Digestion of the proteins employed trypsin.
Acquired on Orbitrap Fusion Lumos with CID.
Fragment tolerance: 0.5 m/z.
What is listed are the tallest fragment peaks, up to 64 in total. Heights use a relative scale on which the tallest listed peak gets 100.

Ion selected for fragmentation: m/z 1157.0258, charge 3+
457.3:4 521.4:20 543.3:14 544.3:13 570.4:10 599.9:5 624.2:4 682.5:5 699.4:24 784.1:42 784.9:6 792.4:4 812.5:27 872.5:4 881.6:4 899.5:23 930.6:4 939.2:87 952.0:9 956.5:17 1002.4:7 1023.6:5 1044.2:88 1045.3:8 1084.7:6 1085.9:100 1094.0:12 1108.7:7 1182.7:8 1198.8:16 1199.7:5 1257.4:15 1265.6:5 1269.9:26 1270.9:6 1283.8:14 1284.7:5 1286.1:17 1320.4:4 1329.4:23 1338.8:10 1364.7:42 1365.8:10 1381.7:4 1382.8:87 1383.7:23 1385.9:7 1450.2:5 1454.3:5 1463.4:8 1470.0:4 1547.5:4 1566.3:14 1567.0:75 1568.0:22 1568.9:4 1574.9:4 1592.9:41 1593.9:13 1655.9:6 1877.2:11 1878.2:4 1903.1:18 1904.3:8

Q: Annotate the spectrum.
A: {"1085.9": "y(6)+", "543.3": "y(6)++", "1198.8": "y(7)+ +L", "599.9": "y(7)++", "1269.9": "y(8)+ +A", "1470.0": "y(10)+ +SI", "1567.0": "y(11)+ +P", "784.1": "y(11)++", "1877.2": "y(14)+ +PNV", "939.2": "y(14)++", "1094.0": "y(17)++ +VPL", "1257.4": "y(20)++ +PET", "1286.1": "y(21)++ +G", "1329.4": "y(22)++ +S", "1385.9": "y(23)++ +I", "1450.2": "y(24)++ +E", "457.3": "b(2)+ +[TMT6plex]-NL", "570.4": "b(3)+ +L", "699.4": "b(4)+ +E", "812.5": "b(5)+ +I", "899.5": "b(6)+ +S", "956.5": "b(7)+ +G", "1182.7": "b(9)+ +PE", "1283.8": "b(10)+ +T", "1382.8": "b(11)+ +V", "1592.9": "b(13)+ +PL", "1903.1": "b(16)+ +PNV", "952.0": "b(16)++", "1463.4": "b(24)++", "1547.5": "b(26)++ +PA", "1084.7": "y(17)-H2O++", "1320.4": "y(22)-H2O++", "682.5": "b(4)-NH3+", "1265.6": "b(10)-H2O+", "1364.7": "b(11)-H2O+", "1574.9": "b(13)-H2O+", "1454.3": "b(24)-H2O++", "1044.2": "b(18)++ or y(16)++", "1199.7": "y(7)+ M+1", "1270.9": "y(8)+ M+1", "1365.8": "b(11)-H2O+ M+1", "1383.7": "b(11)+ M+1", "1568.0": "y(11)+ M+1", "1593.9": "b(13)+ M+1", "1878.2": "y(14)+ M+1", "1904.3": "b(16)+ M+1"}

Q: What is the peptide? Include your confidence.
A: [TMT6plex]-NLLEISGPETVPLPNVPSIALPSK[TMT6plex]PAK[TMT6plex]
Reliability: 98%

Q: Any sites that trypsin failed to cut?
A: None present.

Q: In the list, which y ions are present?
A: y6, y7, y8, y10, y11, y14, y17, y20, y21, y22, y23 and y24.

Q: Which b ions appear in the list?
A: b2, b3, b4, b5, b6, b7, b9, b10, b11, b13, b16, b24 and b26.

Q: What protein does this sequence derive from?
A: Charged multivesicular body protein 4b (CHMP4B, Q9H444), residues 179 to 205.